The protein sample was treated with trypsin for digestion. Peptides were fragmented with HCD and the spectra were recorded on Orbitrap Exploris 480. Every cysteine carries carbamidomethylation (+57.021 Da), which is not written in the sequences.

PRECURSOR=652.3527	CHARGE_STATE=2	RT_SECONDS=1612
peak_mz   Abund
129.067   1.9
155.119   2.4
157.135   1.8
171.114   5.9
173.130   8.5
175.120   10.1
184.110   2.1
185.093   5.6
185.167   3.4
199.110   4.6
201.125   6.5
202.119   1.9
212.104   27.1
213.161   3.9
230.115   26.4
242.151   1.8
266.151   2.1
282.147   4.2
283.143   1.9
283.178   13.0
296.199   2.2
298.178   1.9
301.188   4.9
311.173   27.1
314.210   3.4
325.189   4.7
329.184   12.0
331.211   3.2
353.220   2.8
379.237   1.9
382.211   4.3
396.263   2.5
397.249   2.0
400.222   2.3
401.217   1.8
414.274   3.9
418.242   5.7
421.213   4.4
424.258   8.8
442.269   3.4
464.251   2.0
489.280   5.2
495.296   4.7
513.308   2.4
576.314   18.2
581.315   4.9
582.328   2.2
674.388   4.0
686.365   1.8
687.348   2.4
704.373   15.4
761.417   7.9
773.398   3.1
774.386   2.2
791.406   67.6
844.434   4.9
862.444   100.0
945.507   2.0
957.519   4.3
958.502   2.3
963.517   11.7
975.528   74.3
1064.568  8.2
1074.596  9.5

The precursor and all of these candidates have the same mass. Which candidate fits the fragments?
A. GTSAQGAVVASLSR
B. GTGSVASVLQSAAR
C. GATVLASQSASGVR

Option: C; peptide: GATVLASQSASGVR.

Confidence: 99%
Explained peaks:
b2+ 129.067
int TV-CO 173.130
y1+ 175.120
int VL-CO 185.167
int TV 201.125
a3+ 202.119
b3-H2O+ 212.104
int VL 213.161
b3+ 230.115
int TVL-H2O 296.199
a4+ 301.188
b4-H2O+ 311.173
int TVL 314.210
b4+ 329.184
y3+ 331.211
int LASQ 400.222
y4-NH3+ 401.217
a5+ 414.274
y4+ 418.242
b5-H2O+ 424.258
b5+ 442.269
y5+ 489.280
b6-H2O+ 495.296
b6+ 513.308
y6+ 576.314
b7-H2O+ 582.328
y7-H2O+ 686.365
y7-NH3+ 687.348
y7+ 704.373
y8-H2O+ 773.398
y8-NH3+ 774.386
y8+ 791.406
y9-H2O+ 844.434
y9+ 862.444
y10-H2O+ 957.519
y10-NH3+ 958.502
y10+ 975.528
y11+ 1074.596